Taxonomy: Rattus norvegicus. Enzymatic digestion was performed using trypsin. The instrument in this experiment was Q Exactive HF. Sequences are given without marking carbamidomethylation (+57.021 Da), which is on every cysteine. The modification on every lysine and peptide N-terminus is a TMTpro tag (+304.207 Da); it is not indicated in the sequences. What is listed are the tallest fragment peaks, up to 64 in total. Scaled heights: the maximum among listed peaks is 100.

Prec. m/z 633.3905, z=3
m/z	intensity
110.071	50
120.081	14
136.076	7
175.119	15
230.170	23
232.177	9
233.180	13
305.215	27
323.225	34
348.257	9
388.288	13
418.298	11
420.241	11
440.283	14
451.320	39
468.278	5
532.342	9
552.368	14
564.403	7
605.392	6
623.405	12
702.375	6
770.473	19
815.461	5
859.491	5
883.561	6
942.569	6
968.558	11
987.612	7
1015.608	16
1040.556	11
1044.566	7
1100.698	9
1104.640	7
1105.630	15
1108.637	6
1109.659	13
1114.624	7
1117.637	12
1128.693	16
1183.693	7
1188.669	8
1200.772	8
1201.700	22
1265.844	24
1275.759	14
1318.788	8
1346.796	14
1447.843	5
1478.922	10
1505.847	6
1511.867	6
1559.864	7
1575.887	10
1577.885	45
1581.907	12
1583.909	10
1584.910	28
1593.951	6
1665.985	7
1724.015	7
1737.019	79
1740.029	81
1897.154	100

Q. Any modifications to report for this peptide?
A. The answer is no.

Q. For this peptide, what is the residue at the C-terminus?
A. K, lysine.

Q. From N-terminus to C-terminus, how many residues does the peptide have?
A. The peptide has 8 residues.

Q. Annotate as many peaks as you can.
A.
451.32 y(1) +K
552.37 y(2) +T
623.41 y(3) +A
770.47 y(4) +F
883.56 y(5) +L
1478.92 y(7) +KY
420.24 b(1) +D
1015.61 b(3) +KY
1128.69 b(4) +L
1275.76 b(5) +F
1346.80 b(6) +A
1447.84 b(7) +T
605.39 y(3)-H2O
987.61 a(3)
1100.70 a(4)
120.08 immonium F
136.08 immonium Y
305.22 cleaved tag

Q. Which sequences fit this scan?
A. DKYLFATK - 0.99

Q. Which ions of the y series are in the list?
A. y1, y2, y3, y4, y5 and y7.

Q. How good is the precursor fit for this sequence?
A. The error is +0.1 ppm relative to the theoretical m/z of 633.3904.

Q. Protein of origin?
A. Sortilin-related receptor (Sorl1, P0DSP1), residues 304 to 311.